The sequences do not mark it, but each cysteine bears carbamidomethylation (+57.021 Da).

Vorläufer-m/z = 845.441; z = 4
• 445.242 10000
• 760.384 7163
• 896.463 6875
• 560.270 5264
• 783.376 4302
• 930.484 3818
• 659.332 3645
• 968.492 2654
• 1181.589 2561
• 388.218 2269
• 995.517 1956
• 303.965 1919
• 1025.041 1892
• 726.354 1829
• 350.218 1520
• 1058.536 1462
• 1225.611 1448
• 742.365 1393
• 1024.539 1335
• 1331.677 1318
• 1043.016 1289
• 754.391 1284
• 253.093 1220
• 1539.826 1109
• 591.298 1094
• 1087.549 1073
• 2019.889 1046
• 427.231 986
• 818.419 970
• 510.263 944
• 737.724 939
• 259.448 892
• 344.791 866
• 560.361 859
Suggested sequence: VIHDNFGIVEGLMTTVHAITATQK[Acetyl]TVDGPSGK (90%)
PTMs: acetylation on K24
Matched intensity: 84%
Residues the ladder does not order: V1-H3, D4-F6, E10-G11, M13-I19, T20-T22, P29-K32
Peak labels: 388.218 y4, 445.242 y5, 560.270 y6, 659.332 y7, 760.384 y8, 930.484 y9, 1058.536 y10, 1331.677 y13, 1043.016 y20(2+), 350.218 b3, 726.354 b6, 783.376 b7, 896.463 b8, 995.517 b9, 1181.589 b11, 591.298 b11(2+), 1024.539 b19(2+), 427.231 y5-H2O, 742.365 y8-H2O, 818.419 y16-NH3(2+), 968.492 y19-H2O(2+), 253.093 HD internal, 1025.041 b19(2+) 13C

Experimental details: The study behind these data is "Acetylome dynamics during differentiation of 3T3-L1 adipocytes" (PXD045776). The sample was sourced from Mus musculus. The study follows how protein lysine acetylation changes during differentiation of mouse 3T3-L1 preadipocytes into mature adipocytes. Cells were sampled at the start of differentiation (day 0), an intermediate stage (day 5) and a terminal stage (day 10) in triplicate, and acetylated peptides were enriched and quantified label-free. Conditions of this sample: strain: 3T3-L1; material: differentiating adipocyte cells; extract: acetyl-lysine peptide immunoaffinity enrichment. Digestion was done with trypsin. Instrument | Q Exactive HF.